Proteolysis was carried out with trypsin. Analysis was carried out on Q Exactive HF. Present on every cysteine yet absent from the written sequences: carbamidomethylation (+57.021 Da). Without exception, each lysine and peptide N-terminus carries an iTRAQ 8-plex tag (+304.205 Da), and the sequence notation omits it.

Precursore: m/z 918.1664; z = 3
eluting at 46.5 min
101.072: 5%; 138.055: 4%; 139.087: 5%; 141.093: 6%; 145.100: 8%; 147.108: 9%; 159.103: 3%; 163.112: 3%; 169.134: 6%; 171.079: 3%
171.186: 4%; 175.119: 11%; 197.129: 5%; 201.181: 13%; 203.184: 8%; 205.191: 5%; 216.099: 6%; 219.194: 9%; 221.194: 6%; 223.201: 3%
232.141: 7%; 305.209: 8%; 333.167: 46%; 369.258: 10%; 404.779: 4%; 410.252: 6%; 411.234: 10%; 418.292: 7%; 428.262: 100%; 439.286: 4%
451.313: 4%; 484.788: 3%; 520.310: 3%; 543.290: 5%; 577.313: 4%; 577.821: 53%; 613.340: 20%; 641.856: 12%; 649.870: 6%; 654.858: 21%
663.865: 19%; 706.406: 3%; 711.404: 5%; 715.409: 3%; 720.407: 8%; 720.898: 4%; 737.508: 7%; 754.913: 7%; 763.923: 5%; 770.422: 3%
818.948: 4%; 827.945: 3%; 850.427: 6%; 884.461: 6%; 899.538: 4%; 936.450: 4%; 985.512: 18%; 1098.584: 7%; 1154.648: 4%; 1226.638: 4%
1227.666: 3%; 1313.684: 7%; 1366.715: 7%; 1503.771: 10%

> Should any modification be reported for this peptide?
Nope.

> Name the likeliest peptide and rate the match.
#1 KACADATLSQITNNIDPVGR | 0.99

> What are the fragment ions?
101.072 [Imm-Q], 169.134 [int. PV-28], 175.119 [y1], 197.129 [int. PV], 216.099 [int. SQ], 232.141 [y2], 305.209 [intact tag], 369.258 [b1^2], 404.779 [b2^2], 410.252 [y4-18], 411.234 [y4-17], 428.262 [y4], 484.788 [b3^2], 520.310 [b4^2], 543.290 [y5], 577.821 [b5^2], 613.340 [b6^2], 654.858 [b7-18^2], 663.865 [b7^2], 711.404 [b8-18^2], 720.407 [b8^2], 737.508 [b1], 754.913 [b9-18^2], 763.923 [b9^2], 770.422 [y7], 818.948 [b10-18^2], 827.945 [b10^2], 884.461 [y8], 985.512 [y9], 1098.584 [y10], 1154.648 [b5], 1226.638 [y11], 1313.684 [y12]

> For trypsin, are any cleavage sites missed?
Missed sites: 1, after K1.

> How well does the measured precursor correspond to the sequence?
A theoretical m/z of 918.1672 puts the error at -0.9 ppm.

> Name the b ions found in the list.
b1, b2, b3, b4, b5, b6, b7, b8, b9 and b10.